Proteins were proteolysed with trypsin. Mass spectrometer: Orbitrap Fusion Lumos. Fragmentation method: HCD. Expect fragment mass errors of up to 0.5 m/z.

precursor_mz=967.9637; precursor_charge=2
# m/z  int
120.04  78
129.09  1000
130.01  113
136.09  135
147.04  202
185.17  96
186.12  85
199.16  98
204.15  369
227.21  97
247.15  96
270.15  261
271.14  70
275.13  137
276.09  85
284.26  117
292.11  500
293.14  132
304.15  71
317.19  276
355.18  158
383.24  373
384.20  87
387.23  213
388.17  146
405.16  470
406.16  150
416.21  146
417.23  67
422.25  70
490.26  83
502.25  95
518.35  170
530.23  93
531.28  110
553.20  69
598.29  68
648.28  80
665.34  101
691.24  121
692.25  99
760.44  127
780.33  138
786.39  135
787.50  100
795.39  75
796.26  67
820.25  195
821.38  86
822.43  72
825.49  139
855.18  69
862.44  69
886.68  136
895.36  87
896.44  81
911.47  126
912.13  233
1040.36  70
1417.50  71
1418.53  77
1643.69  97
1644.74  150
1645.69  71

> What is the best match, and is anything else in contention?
{"YKLLFDDGYEC[+57.0215]DVLGK": "firm"}

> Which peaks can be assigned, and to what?
F immonium	120.04
y1-H2O	129.09
y1	147.04
y2	204.15
b2-NH3	275.13
b2	292.11
y3	317.19
b3-H2O	387.23
b3	405.16
b3 isotope	406.16
y4	416.21
a4	490.26
b4	518.35
y5	531.28
b5-NH3	648.28
b5	665.34
y6	691.24
b12²⁺	760.44
b6	780.33
y7	820.25
y7 isotope	821.38
b7	895.36
y9	1040.36
y12	1417.50
y12 isotope	1418.53
y14	1643.69